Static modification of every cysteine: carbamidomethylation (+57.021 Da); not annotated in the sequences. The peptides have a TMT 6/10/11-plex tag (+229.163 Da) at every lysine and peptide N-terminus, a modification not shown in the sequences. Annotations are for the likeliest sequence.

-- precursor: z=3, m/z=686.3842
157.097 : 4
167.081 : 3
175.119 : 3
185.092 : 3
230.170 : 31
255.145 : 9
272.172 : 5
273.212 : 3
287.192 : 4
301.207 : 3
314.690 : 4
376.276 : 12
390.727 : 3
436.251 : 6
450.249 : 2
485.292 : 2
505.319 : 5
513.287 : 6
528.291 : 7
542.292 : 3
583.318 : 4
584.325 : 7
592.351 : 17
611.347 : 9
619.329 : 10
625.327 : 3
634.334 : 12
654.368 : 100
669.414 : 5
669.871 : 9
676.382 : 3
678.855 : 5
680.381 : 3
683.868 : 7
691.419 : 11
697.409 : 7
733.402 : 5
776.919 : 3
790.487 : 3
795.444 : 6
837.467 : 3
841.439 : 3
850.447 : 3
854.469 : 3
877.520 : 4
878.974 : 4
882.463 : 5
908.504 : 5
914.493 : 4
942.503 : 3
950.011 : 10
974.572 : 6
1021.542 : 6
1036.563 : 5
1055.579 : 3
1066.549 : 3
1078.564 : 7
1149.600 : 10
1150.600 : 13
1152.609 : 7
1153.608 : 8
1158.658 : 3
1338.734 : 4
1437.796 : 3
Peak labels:
376.276 y1 +K
505.319 y2 +E
592.351 y3 +S
691.419 y4 +V
790.487 y5 +V
877.520 y6 +S
974.572 y7 +P
1158.658 y9 +PS
878.974 y16++
301.207 b1 +A
314.690 b5++
450.249 b8++ +PSS
542.292 b10++ +PS
634.334 b12++ +PS
683.868 b13++ +V
733.402 b14++ +V
776.919 b15++ +S
841.439 b16++ +E
611.347 b5-NH3
882.463 b8-NH3
1066.549 b10-NH3
625.327 b12-H2O++
273.212 a1
680.381 parent-H2O+++
230.170 intact tag
Hits:
1. AGGGRPSSPSPSVVSEK	secure
Mods: only the fixed ones
Monoisotopic mass: 2056.1319 Da
Error: -0.5 ppm
Cleavages seen: 10 of 16
Source protein: Calcium-dependent secretion activator 1 (Cadps, Q62717)
Observed mass: 2056.131 Da

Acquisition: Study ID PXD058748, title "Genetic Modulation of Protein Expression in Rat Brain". Sample species: Rattus norvegicus. Sample conditions: material: whole brain. Protease: trypsin. The spectra come from Orbitrap Fusion, and fragmentation was by HCD.